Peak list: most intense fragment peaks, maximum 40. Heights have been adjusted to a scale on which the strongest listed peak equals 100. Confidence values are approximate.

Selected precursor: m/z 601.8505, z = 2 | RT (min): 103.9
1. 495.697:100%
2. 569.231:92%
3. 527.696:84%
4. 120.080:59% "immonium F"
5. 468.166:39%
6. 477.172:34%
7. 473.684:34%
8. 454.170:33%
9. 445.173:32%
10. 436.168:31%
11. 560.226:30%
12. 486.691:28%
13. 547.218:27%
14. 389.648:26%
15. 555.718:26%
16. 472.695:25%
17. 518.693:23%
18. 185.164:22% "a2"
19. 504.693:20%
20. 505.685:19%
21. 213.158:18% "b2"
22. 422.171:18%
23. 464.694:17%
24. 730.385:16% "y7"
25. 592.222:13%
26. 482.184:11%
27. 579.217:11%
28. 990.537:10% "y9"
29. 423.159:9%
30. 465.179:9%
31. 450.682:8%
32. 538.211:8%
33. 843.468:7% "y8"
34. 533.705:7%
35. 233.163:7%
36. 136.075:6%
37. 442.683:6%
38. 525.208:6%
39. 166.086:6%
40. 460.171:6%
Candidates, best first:
#1 VLFLGPWSVGK - 55%

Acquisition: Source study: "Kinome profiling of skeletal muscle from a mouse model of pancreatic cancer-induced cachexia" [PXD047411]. In terms of species, the sample is from Mus musculus. Experimental condition: strain: C57BL/6J; material: quadriceps muscle; extract: multiplexed kinase inhibitor bead enrichment. Digestion protease: trypsin. Spectra were acquired by HCD fragmentation; the instrument was Q Exactive HF.